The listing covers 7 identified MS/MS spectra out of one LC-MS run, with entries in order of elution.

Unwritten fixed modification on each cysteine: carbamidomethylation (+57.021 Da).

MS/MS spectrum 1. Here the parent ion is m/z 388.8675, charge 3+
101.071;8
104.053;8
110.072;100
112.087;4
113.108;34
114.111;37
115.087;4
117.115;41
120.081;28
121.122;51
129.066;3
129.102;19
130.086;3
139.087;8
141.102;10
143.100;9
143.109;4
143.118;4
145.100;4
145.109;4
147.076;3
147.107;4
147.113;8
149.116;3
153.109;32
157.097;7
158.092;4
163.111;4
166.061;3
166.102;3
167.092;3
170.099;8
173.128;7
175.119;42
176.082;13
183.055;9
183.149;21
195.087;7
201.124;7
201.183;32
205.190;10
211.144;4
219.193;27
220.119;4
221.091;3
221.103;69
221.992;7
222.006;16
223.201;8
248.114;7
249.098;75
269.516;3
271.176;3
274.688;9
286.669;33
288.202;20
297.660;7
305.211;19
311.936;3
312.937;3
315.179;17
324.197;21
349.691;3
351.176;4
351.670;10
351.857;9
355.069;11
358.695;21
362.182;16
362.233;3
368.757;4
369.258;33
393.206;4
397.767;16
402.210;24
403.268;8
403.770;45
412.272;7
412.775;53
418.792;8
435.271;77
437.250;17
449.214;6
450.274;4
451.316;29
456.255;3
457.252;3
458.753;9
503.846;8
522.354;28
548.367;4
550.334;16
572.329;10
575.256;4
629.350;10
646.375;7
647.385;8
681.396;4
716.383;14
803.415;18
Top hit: [-17.0265]-QHLSSGHFLR
Estimated confidence: near certain
Fragment matches: 101.071 [imm Q], 110.072 [imm H], 112.087 [imm R-NH3], 120.081 [imm F], 158.092 [y1-NH3], 175.119 [y1], 221.103 [a2], 249.098 [b2], 271.176 [y2-NH3], 286.669 [y4++], 288.202 [y2], 315.179 [y5++], 349.691 [y6-H2O++], 351.857 [y9+++], 358.695 [y6++], 362.182 [b3], 393.206 [y7-H2O++], 402.210 [y7++], 435.271 [y3], 449.214 [b4], 458.753 [y8++], 572.329 [y4], 575.256 [b6-H2O], 629.350 [y5], 716.383 [y6], 803.415 [y7]

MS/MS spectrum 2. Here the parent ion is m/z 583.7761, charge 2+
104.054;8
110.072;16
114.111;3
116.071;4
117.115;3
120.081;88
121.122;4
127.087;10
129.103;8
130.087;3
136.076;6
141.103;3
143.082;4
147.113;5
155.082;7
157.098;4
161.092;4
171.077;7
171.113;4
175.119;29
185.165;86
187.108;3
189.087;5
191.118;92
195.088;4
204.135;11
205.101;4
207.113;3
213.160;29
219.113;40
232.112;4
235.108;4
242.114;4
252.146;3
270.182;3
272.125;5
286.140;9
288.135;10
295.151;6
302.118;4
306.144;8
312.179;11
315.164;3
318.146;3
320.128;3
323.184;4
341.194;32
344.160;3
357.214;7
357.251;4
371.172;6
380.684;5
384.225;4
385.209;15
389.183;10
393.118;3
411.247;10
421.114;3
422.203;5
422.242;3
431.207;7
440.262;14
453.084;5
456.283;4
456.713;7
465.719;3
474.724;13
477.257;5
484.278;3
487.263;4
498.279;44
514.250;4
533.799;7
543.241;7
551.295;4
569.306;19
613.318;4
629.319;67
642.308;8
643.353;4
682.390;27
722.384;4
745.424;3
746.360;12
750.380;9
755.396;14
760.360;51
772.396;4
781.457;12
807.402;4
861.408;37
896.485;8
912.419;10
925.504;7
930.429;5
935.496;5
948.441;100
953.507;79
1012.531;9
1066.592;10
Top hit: AFSTMMSVHR
Estimated confidence: near certain
Fragment matches: 104.054 [imm M], 110.072 [imm H], 120.081 [imm F], 161.092 [int. ST-CO], 171.077 [int. ST-H2O], 175.119 [y1], 187.108 [int. SV], 189.087 [int. ST], 191.118 [a2], 207.113 [int. FS-CO], 219.113 [b2], 235.108 [int. FS], 288.135 [b3-H2O], 295.151 [y2-NH3], 302.118 [int. STM-H2O], 306.144 [b3], 312.179 [y2], 315.164 [y5++], 320.128 [int. STM], 380.684 [y6++], 389.183 [b4-H2O], 411.247 [y3], 422.203 [y7-H2O++], 431.207 [y7++], 465.719 [y8-H2O++], 474.724 [y8++], 498.279 [y4], 629.319 [y5], 760.360 [y6], 861.408 [y7], 930.429 [y8-H2O], 948.441 [y8]

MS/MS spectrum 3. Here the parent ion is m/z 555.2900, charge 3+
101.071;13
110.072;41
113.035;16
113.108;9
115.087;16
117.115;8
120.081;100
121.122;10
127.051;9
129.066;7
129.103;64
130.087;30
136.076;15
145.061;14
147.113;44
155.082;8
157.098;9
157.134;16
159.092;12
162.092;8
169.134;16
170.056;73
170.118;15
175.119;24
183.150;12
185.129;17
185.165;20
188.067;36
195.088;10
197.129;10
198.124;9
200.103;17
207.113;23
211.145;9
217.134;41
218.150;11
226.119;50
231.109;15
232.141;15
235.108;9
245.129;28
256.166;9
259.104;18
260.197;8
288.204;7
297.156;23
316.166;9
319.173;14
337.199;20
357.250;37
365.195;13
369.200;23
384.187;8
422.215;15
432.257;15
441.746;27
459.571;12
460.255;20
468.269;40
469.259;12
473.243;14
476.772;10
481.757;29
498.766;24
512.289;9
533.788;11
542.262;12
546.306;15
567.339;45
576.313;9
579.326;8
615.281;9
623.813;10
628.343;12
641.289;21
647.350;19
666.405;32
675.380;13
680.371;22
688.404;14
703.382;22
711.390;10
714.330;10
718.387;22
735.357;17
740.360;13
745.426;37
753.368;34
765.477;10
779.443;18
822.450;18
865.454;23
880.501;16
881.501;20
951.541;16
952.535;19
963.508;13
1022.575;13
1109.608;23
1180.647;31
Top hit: [+43.0058]-SGAPQASAADVVVVHGR
Estimated confidence: near certain
Fragment matches: 101.071 [imm Q], 110.072 [imm H], 170.056 [b2-H2O], 175.119 [y1], 188.067 [b2], 226.119 [int. GAP], 231.109 [a3], 232.141 [y2], 259.104 [b3], 297.156 [int. APQ], 369.200 [y3], 384.187 [int. PQAS], 468.269 [y4], 469.259 [y14+++], 546.306 [y11-H2O++], 567.339 [y5], 666.405 [y6], 703.382 [y14++], 765.477 [y7], 880.501 [y8], 951.541 [y9], 1022.575 [y10], 1109.608 [y11], 1180.647 [y12]
Another precursor seems to contribute: LGGHGPSFPLK (2+, m/z 555.31): 147.113 [y1], 260.197 [y2], 357.250 [y3], 365.195 [b4], 422.215 [b5], 688.404 [y6], 745.426 [y7], 753.368 [b8], 963.508 [b10]

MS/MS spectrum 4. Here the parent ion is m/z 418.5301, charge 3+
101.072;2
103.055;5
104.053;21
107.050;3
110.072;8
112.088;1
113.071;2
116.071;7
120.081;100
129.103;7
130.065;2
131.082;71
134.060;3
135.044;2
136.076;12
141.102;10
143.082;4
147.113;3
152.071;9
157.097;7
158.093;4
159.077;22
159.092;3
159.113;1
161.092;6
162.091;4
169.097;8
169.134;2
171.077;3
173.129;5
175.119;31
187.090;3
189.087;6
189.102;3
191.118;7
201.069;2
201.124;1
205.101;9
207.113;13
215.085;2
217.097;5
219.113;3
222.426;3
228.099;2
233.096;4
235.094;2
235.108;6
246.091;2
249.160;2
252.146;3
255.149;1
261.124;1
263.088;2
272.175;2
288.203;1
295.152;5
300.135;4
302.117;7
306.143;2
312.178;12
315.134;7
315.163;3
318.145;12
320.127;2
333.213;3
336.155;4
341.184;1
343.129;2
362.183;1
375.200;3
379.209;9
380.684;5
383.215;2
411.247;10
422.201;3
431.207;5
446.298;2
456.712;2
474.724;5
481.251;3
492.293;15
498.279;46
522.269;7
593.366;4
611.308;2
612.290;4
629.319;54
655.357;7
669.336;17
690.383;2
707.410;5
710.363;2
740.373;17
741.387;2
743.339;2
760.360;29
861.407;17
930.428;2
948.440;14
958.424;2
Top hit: SAFSTMMSVHR
Estimated confidence: near certain
Fragment matches: 104.053 [imm M], 110.072 [imm H], 112.088 [imm R-NH3], 120.081 [imm F], 131.082 [a2], 158.093 [y1-NH3], 159.077 [b2], 161.092 [int. ST-CO], 171.077 [int. ST-H2O], 175.119 [y1], 189.087 [int. ST], 191.118 [int. AF-CO], 205.101 [int. TM-CO], 207.113 [int. FS-CO], 215.085 [int. TM-H2O], 217.097 [int. FS-H2O], 219.113 [int. AF], 233.096 [int. TM], 235.094 [int. MM-CO], 235.108 [int. FS], 263.088 [int. MM], 295.152 [y2-NH3], 302.117 [int. STM-H2O], 306.143 [b3], 312.178 [y2], 315.163 [y5++], 318.145 [int. FST-H2O], 320.127 [int. STM], 336.155 [int. FST], 380.684 [y6++], 411.247 [y3], 422.201 [y7-H2O++], 431.207 [y7++], 474.724 [y8++], 481.251 [y4-NH3], 498.279 [y4], 611.308 [y5-H2O], 612.290 [y5-NH3], 629.319 [y5], 743.339 [y6-NH3], 760.360 [y6], 861.407 [y7], 930.428 [y8-H2O], 948.440 [y8]

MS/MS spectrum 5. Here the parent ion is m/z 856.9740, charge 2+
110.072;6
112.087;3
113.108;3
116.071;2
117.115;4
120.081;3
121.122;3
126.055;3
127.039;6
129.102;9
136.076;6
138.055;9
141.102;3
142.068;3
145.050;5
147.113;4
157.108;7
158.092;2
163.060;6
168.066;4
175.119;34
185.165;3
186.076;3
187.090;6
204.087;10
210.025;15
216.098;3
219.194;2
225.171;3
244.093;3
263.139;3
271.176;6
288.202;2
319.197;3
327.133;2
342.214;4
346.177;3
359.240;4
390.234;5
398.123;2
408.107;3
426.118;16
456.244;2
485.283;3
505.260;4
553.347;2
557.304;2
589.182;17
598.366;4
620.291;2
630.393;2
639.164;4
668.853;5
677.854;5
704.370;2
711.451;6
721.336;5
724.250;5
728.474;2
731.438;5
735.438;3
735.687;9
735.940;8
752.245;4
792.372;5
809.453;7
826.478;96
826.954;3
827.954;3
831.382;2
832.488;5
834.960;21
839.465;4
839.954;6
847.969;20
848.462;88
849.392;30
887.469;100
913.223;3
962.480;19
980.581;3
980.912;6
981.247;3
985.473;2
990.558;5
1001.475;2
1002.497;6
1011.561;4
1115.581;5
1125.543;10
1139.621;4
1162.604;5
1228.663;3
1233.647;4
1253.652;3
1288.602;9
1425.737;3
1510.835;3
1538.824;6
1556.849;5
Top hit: RLTNILDGGAQNTALR
Estimated confidence: near certain
Fragment matches: 112.087 [imm R-NH3], 157.108 [y1-H2O], 158.092 [y1-NH3], 175.119 [y1], 216.098 [int. TN], 271.176 [y2-NH3], 288.202 [y2], 342.214 [y3-NH3], 359.240 [y3], 456.244 [int. NILD], 485.283 [b4], 557.304 [y5-NH3], 598.366 [b5], 668.853 [b13-H2O++], 677.854 [b13++], 704.370 [b14-H2O++], 711.451 [b6], 809.453 [b7-NH3], 826.478 [b7], 847.969 [precursor-H2O++], 848.462 [precursor-NH3++], 887.469 [y9], 985.473 [y10-NH3], 1002.497 [y10], 1011.561 [b10], 1115.581 [y11], 1139.621 [b11], 1228.663 [y12], 1253.652 [b12], 1425.737 [b14], 1510.835 [a15], 1538.824 [b15], 1556.849 [y15]

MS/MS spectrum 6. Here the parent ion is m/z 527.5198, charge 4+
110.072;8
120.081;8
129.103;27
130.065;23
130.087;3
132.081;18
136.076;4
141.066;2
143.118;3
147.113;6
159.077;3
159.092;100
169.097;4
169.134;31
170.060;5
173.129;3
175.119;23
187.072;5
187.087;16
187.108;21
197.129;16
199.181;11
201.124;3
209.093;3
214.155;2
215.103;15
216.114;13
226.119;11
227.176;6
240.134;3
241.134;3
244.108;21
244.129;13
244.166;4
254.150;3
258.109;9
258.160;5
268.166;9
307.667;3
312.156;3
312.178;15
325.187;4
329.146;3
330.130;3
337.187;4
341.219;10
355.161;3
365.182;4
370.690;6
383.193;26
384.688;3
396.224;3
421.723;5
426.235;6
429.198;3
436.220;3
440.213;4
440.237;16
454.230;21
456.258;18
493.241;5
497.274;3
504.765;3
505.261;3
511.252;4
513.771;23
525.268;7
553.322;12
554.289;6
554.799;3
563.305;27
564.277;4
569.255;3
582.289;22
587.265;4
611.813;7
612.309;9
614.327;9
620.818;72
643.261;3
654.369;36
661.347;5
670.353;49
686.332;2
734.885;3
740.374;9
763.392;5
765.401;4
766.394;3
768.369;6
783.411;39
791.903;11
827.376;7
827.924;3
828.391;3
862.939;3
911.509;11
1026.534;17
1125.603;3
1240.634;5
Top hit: PVADAAGWVDVDKETLQHR
Estimated confidence: near certain
Fragment matches: 110.072 [imm H], 159.077 [int. AD-CO], 159.092 [imm W], 169.134 [a2], 175.119 [y1], 187.072 [int. AD], 187.108 [int. VD-CO], 197.129 [b2], 215.103 [int. VD], 216.114 [int. GW-CO], 244.108 [int. GW], 244.129 [int. DK], 258.109 [int. ADA], 268.166 [b3], 312.178 [y2], 329.146 [int. ADAA], 330.130 [int. DVD], 365.182 [b4-H2O], 383.193 [b4], 426.235 [a5], 429.198 [int. VDVD], 436.220 [b5-H2O], 440.237 [y3], 454.230 [b5], 456.258 [y7++], 497.274 [a6], 504.765 [y8-H2O++], 505.261 [y8-NH3++], 513.771 [y8++], 525.268 [b6], 553.322 [y4], 563.305 [y9++], 564.277 [b7-H2O], 582.289 [b7], 611.813 [y10-H2O++], 612.309 [y10-NH3++], 620.818 [y10++], 654.369 [y5], 661.347 [y11-H2O++], 670.353 [y11++], 740.374 [a8], 763.392 [y12++], 765.401 [y6-H2O], 768.369 [b8], 783.411 [y6], 791.903 [y13++], 862.939 [y15++], 911.509 [y7], 1026.534 [y8], 1125.603 [y9], 1240.634 [y10]

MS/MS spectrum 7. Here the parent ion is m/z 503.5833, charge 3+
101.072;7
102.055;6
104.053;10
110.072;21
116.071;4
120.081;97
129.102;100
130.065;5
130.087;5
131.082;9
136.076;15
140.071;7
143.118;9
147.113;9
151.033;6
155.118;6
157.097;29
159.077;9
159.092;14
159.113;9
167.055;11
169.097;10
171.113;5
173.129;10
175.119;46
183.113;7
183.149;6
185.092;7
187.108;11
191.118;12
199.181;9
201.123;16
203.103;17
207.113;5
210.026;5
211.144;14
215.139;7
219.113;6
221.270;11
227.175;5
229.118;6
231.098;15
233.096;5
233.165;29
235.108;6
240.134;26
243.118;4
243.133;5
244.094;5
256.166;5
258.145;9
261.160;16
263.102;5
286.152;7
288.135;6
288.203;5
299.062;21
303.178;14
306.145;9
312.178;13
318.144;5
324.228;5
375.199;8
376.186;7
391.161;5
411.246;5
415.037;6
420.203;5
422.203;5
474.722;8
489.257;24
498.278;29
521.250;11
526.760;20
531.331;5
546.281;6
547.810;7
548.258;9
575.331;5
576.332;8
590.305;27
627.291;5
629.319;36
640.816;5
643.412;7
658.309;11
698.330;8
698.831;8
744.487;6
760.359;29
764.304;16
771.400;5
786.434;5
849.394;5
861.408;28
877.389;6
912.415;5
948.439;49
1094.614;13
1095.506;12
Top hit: GVVSAFSTMMSVHR
Estimated confidence: near certain
Fragment matches: 104.053 [imm M], 110.072 [imm H], 120.081 [imm F], 129.102 [a2], 131.082 [int. SA-CO], 157.097 [b2], 159.077 [int. SA], 159.113 [int. VS-CO], 169.097 [int. VS-H2O], 175.119 [y1], 187.108 [int. VS], 191.118 [int. AF-CO], 207.113 [int. FS-CO], 219.113 [int. AF], 233.096 [int. TM], 235.108 [int. FS], 240.134 [int. VSA-H2O], 256.166 [b3], 258.145 [int. VSA], 288.135 [int. SAF-H2O], 306.145 [int. SAF], 312.178 [y2], 411.246 [y3], 422.203 [y7-H2O++], 474.722 [y8++], 498.278 [y4], 548.258 [y9++], 627.291 [y11++], 629.319 [y5], 760.359 [y6], 861.408 [y7], 948.439 [y8], 1095.506 [y9]

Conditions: The analysed material came from Homo sapiens. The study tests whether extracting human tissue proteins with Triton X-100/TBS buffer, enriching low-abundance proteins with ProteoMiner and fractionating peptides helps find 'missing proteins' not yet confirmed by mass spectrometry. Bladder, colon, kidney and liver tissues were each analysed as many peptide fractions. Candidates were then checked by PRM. How were the ions fragmented? By HCD.